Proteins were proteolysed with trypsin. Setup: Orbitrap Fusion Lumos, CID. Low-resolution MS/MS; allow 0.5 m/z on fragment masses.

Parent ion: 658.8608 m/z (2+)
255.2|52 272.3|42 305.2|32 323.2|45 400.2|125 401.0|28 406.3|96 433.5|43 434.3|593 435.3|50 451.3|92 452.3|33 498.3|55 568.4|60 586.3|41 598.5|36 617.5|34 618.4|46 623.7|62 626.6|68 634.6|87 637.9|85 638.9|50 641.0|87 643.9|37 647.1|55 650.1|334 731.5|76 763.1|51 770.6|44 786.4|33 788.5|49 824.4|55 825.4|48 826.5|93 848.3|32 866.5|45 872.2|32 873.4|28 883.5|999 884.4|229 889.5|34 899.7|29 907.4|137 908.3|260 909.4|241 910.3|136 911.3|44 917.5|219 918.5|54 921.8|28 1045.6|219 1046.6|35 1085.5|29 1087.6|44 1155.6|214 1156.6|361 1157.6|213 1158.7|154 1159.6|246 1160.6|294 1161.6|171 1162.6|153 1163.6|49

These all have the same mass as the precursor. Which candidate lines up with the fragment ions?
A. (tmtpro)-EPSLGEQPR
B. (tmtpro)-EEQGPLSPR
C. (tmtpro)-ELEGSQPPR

Which one? A, (tmtpro)-EPSLGEQPR. Matching the b and y ions to the spectrum gives 11 for A, 5 for B and 6 for C.

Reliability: very strong, 99%
Assigned peaks: [(255.2, "y2-NH3"), (272.3, "y2"), (400.2, "y3"), (401.0, "y3 iso1"), (406.3, "a1"), (434.3, "b1"), (435.3, "b1 iso1"), (568.4, "y5-H2O"), (586.3, "y5"), (618.4, "b3"), (650.1, "p-H2O^2"), (731.5, "b4"), (786.4, "y7"), (788.5, "b5"), (866.5, "y8-NH3"), (883.5, "y8"), (884.4, "y8 iso1"), (889.5, "a6"), (917.5, "b6"), (918.5, "b6 iso1"), (1045.6, "b7"), (1046.6, "b7 iso1")]